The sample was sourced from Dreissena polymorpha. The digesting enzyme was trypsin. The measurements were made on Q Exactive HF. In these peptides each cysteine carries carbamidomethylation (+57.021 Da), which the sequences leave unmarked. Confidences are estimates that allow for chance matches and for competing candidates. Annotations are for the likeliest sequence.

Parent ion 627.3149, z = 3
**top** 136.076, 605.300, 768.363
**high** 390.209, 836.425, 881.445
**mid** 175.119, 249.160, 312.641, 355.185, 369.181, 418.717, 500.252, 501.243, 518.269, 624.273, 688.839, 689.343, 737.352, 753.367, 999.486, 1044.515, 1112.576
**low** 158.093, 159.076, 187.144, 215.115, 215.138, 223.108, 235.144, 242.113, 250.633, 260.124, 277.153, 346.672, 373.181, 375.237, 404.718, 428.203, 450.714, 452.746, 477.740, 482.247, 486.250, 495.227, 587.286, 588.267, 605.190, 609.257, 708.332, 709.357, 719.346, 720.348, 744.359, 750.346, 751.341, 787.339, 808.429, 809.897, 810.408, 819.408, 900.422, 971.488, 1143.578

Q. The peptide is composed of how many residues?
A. 16 amino acid residues.

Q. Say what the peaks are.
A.
- 175.119: y1 +R
- 390.209: y4 +GTG
- 518.269: y5 +Q
- 605.300: y6 +S
- 768.363: y7 +Y
- 881.445: y8 +L
- 1044.515: y9 +Y
- 1143.578: y10 +V
- 819.408: y14 2+
- 495.227: b4
- 624.273: b5 +E
- 312.641: b5 2+
- 737.352: b6 +L
- 369.181: b6 2+
- 836.425: b7 +V
- 418.717: b7 2+
- 999.486: b8 +Y
- 500.252: b8 2+
- 1112.576: b9 +L
- 158.093: y1-NH3
- 215.115: y2-NH3
- 373.181: y4-NH3
- 501.243: y5-NH3
- 250.633: y5-H2O 2+
- 587.286: y6-H2O
- 588.267: y6-NH3
- 750.346: y7-H2O
- 751.341: y7-NH3
- 753.367: y13-NH3 2+
- 719.346: b6-H2O
- 709.357: a6
- 808.429: a7
- 971.488: a8
- 159.076: int(GT)
- 249.160: int(YL-CO)
- 277.153: int(YL)
- 136.076: imm. Y

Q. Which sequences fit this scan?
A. KNDHELVYLYSQGTGR
Probability correct: 99%

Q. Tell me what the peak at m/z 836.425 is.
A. That peak, m/z 836.425, is b7: the first 7 residues (KNDHELV), charge 1+.

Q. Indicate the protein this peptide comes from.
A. C1q domain-containing protein (DPMN_104995, A0A9D4K0J0), residues 167 to 182.

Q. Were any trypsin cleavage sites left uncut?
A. Missed cleavage count: 1; located after K1.

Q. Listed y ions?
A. y1, y4, y5, y6, y7, y8, y9, y10 and y14.